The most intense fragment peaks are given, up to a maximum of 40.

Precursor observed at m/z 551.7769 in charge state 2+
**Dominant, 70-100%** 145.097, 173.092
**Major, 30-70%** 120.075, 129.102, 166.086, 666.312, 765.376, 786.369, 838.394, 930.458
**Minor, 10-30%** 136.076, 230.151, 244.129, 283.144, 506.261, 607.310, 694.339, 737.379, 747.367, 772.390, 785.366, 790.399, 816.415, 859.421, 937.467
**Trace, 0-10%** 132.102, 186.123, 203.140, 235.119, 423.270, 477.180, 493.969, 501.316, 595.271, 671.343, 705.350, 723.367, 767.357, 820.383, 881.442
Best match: TAASTKYDVF
Estimated confidence: very strong
Modified residues: none
Elemental formula: C50H75N11O17
Monoisotopic mass: 1101.5342 Da
Matched intensity: 54%
Bonds covered: 7 of 9
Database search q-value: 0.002
From protein: Synergin gamma (SYNRG, Q9UMZ2)
Protein positions: 739-748
Organism: Homo sapiens
Observed mass: 1101.539 Da
Interpreted peaks:
- imm(Y), 136.076
- a2, 145.097
- y1, 166.086
- b2, 173.092
- internal-TK, 230.151
- b3, 244.129
- internal-KYDV, 506.261
- y5, 671.343
- b7-18, 705.350
- b7, 723.367
- y6, 772.390
- b8-18, 820.383
- b8, 838.394
- y7, 859.421
- y8, 930.458
- b9, 937.467

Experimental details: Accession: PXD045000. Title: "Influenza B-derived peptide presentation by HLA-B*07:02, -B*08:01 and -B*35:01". The sample under study is from Homo sapiens. Experimental condition: strain: C1R.B*35:01; material: B-lymphoblastoid cells; genotype: transfected with HLA-B*35:01; treatment: uninfected; extract: HLA class I peptides immunopurified with W6/32 antibody; fraction: pool 7. Take into account that no protease digestion was applied to these peptides. Mass spectrometer: Q Exactive.